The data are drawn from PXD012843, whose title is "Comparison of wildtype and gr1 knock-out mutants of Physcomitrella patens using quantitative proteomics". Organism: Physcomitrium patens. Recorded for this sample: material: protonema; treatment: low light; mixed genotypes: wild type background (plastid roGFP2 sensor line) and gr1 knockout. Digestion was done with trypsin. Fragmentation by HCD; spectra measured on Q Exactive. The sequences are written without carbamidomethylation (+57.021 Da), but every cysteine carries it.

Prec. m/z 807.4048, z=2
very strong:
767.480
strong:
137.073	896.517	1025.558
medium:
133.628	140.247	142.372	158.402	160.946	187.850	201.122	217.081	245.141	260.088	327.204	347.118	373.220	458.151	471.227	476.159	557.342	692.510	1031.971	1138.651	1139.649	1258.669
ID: SGDSELEEPIAIRPT (99%)
Chemical formula: C68H112N18O27
Intensity explained: 63%
Cleavages seen: 8 of 14
Protein: proline--tRNA ligase (LOC112279202, A0A2K1L033)
Species: Physcomitrium patens
Measured neutral mass: 1612.795 Da
Peptide ends: one end was not made by the enzyme
Matched peaks: int SE 217.081 | b3 260.088 | b4 347.118 | y3 373.220 | b5-H2O 458.151 | b5 476.159 | y5 557.342 | y7 767.480 | y8 896.517 | y9 1025.558 | y10 1138.651 | y10 isotope 1139.649